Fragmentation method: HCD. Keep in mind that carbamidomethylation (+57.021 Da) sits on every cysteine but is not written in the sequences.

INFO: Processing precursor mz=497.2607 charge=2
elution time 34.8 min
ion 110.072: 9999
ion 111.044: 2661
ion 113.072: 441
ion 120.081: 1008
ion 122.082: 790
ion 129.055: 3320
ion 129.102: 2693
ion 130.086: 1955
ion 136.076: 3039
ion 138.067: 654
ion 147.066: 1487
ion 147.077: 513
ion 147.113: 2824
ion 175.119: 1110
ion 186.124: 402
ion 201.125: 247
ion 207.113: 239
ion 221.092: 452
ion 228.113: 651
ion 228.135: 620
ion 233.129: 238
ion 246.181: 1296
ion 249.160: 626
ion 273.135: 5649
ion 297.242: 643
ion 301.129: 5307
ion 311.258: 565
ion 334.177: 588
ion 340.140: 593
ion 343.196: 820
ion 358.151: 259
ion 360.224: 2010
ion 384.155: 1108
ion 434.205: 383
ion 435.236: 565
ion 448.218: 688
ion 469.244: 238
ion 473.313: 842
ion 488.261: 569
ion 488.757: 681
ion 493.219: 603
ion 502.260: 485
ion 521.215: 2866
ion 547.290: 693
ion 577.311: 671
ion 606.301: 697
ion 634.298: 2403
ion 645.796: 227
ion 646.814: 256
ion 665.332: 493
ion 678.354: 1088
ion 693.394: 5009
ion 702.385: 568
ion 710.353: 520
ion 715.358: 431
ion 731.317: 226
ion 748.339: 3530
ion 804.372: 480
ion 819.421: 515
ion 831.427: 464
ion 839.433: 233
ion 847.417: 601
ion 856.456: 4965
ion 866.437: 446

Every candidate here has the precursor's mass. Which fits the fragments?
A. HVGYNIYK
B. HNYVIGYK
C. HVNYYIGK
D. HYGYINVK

Which one? D, HYGYINVK. Matching b and y ions: 3 for A, 3 for B, 3 for C and 12 for D.

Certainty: 0.99
Peak assignments: y1 at 147.113; y2 at 246.181; y3 at 360.224; y4 at 473.313; y6 at 693.394; y7 at 856.456; b2 at 301.129; b3 at 358.151; b4 at 521.215; b5 at 634.298; b6 at 748.339; b7 at 847.417; y1-18 at 129.102; y1-17 at 130.086; y3-17 at 343.196; y7-17 at 839.433; b3-18 at 340.140; b6-17 at 731.317; a2 at 273.135; a4 at 493.219; a5 at 606.301; parent-18^2 at 488.261; YG internal at 221.092; IN internal at 228.135; GYI internal at 334.177; YGY internal at 384.155; GYIN internal at 448.218; immonium H at 110.072; immonium Y at 136.076